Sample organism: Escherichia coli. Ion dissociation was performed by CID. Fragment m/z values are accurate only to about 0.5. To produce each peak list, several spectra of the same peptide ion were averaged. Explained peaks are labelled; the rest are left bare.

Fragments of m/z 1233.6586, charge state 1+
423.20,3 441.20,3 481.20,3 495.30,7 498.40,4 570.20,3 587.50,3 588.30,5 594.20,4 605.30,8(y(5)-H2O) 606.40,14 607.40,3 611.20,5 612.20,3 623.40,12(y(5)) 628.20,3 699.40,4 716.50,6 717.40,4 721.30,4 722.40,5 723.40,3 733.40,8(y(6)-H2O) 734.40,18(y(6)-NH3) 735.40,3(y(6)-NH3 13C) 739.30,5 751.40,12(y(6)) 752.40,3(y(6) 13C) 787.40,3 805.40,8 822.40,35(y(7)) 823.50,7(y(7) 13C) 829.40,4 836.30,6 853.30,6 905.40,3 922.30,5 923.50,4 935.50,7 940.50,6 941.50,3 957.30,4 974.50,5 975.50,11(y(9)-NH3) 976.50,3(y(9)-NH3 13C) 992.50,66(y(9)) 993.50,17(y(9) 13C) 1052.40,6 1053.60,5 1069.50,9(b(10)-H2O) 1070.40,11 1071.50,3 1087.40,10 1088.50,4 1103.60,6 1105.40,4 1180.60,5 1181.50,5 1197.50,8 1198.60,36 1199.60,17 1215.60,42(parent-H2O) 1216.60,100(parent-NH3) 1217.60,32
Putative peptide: LQGIAQQNSFK
Assignment confidence: 99%
Also possible: none close
Calculated monoisotopic mass: 1232.6513 Da; Bond coverage: 4 of 10